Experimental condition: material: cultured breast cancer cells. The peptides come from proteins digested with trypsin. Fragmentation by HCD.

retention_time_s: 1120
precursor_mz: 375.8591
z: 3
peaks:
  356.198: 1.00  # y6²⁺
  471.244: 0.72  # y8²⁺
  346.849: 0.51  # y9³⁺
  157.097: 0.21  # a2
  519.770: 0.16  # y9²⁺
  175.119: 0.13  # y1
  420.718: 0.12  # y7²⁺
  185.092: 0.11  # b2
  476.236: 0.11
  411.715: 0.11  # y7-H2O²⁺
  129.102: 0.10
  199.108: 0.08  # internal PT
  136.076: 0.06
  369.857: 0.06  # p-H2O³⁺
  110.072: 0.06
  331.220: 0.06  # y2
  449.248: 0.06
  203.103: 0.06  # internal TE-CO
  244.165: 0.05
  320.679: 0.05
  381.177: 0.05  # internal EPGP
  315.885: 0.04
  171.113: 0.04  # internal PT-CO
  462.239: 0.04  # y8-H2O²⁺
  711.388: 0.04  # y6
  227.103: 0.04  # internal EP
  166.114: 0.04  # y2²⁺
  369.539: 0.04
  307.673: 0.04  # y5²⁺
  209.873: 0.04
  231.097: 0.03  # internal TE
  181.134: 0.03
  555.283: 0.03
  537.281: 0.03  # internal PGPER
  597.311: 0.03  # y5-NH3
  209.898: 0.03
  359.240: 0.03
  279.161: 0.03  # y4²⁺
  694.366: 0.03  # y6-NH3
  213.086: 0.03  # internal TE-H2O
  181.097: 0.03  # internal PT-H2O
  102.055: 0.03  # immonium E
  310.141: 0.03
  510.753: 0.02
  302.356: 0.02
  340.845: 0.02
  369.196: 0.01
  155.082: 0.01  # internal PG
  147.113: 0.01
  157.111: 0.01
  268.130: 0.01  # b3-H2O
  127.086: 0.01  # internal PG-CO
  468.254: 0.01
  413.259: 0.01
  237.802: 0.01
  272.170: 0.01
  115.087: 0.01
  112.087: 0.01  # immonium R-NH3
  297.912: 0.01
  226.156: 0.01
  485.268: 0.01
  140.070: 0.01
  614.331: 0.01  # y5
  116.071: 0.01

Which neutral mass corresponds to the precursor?
1124.555 Da = 3 × (m/z − 1.00728).

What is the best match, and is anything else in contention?
* SPTEPGPERR - almost certain